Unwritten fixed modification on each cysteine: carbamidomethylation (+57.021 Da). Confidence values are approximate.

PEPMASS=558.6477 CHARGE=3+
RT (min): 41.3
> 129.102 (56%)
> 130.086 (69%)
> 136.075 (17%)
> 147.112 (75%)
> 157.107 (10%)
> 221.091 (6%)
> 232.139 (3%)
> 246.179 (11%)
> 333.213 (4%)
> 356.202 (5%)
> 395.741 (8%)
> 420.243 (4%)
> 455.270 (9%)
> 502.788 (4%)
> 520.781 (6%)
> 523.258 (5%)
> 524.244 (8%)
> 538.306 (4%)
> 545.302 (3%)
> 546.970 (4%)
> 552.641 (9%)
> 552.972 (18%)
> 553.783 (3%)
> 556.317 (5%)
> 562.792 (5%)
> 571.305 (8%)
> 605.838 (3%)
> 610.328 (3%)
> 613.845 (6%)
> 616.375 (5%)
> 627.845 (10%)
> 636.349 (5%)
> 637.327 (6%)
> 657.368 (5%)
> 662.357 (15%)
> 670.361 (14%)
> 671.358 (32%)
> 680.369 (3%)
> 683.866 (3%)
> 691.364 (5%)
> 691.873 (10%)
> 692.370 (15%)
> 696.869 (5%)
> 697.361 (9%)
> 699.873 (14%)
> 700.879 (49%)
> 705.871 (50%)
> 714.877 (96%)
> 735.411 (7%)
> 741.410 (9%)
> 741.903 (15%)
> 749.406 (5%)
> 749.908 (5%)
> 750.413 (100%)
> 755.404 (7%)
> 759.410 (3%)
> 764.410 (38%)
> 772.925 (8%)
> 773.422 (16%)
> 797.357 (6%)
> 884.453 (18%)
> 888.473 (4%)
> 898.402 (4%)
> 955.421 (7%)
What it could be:
#1 RQAVTNVDRTISSVK (0.65)
#2 RQAVTNVDRTLSSVK (0.35)
Leucine and isoleucine cannot be told apart here.
Precursor neutral mass: 1672.921 Da
Peak labels, taking the likeliest candidate: 129.10 y1-18, 130.09 y1-17, 147.11 y1, 246.18 y2, 333.21 y3, 356.20 b3, 395.74 y7^2+, 420.24 y4, 455.27 b4, 502.79 y9^2+, 520.78 b9^2+, 538.31 b5-18, 552.64 prec-18^3+, 552.97 prec-17^3+, 556.32 b5, 562.79 b10-17^2+, 571.31 b10^2+, 610.33 y11^2+, 627.85 b11^2+, 662.36 b12-18^2+, 670.36 b6, 671.36 b12^2+, 705.87 b13-18^2+, 714.88 b13^2+, 750.41 y14-18^2+, 755.40 b14-18^2+, 759.41 y14^2+, 764.41 b14^2+, 884.45 b8, 888.47 y8-17

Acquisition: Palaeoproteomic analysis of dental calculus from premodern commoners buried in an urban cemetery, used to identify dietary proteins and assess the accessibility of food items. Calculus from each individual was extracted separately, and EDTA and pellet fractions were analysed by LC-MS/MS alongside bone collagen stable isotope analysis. Recorded for this sample: organism: Homo sapiens; material: dental calculus (archaeological). Enzyme used for proteolysis: trypsin. Instrument used: Q Exactive Plus. Fragmentation used: HCD.